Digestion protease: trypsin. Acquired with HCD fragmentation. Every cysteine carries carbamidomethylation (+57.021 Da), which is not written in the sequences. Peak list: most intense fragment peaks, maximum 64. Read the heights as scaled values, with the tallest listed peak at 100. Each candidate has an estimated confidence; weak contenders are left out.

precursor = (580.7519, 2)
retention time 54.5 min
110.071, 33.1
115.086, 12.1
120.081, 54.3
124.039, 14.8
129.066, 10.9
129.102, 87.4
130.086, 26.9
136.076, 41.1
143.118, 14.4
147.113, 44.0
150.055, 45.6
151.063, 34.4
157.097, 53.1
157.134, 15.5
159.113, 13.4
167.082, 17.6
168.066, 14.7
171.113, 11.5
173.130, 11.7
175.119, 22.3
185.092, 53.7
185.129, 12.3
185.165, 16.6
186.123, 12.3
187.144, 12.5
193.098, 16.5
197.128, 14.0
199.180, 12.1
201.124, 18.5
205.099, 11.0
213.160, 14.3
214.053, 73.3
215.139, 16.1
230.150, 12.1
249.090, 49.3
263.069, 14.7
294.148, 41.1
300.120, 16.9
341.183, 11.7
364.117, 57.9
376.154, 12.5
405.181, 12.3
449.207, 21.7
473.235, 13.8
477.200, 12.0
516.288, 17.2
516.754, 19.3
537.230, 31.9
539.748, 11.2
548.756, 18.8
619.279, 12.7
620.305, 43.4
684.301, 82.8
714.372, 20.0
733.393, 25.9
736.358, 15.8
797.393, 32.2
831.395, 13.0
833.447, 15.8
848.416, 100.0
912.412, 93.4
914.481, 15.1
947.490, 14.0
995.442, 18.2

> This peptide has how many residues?
Its length is 9 residues.

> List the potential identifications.
* TM(+15.99)DIFNEM(+15.99)K, probability 0.99

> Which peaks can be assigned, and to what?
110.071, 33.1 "?"
115.086, 12.1 "?"
120.081, 54.3 "immonium F"
124.039, 14.8 "?"
129.066, 10.9 "?"
129.102, 87.4 "y1-H2O"
130.086, 26.9 "y1-NH3"
136.076, 41.1 "?"
143.118, 14.4 "?"
147.113, 44.0 "y1"
150.055, 45.6 "?"
151.063, 34.4 "?"
157.097, 53.1 "?"
157.134, 15.5 "?"
159.113, 13.4 "?"
167.082, 17.6 "?"
168.066, 14.7 "?"
171.113, 11.5 "?"
173.130, 11.7 "?"
175.119, 22.3 "?"
185.092, 53.7 "b2-CH4SO"
185.129, 12.3 "?"
185.165, 16.6 "?"
186.123, 12.3 "?"
187.144, 12.5 "?"
193.098, 16.5 "?"
197.128, 14.0 "?"
199.180, 12.1 "?"
201.124, 18.5 "?"
205.099, 11.0 "?"
213.160, 14.3 "?"
214.053, 73.3 "?"
215.139, 16.1 "?"
230.150, 12.1 "y2-CH4SO"
249.090, 49.3 "b2"
263.069, 14.7 "?"
294.148, 41.1 "y2"
300.120, 16.9 "b3-CH4SO"
341.183, 11.7 "?"
364.117, 57.9 "b3"
376.154, 12.5 "internal M(+15.99)DI"
405.181, 12.3 "y3-H2O"
449.207, 21.7 "a4"
473.235, 13.8 "y4-CH4SO"
477.200, 12.0 "b4"
516.288, 17.2 "?"
516.754, 19.3 "?"
537.230, 31.9 "y4"
539.748, 11.2 "?"
548.756, 18.8 "precursor-CH4SO^2+"
619.279, 12.7 "?"
620.305, 43.4 "y5-CH4SO"
684.301, 82.8 "y5"
714.372, 20.0 "?"
733.393, 25.9 "?"
736.358, 15.8 "?"
797.393, 32.2 "y6"
831.395, 13.0 "?"
833.447, 15.8 "?"
848.416, 100.0 "y7-CH4SO"
912.412, 93.4 "y7"
914.481, 15.1 "?"
947.490, 14.0 "?"
995.442, 18.2 "?"

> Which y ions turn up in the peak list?
y1, y2, y4, y5, y6 and y7.

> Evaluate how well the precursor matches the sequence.
From the calculated m/z, 580.7518, an error of +0.3 ppm follows.

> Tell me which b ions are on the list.
b2, b3 and b4.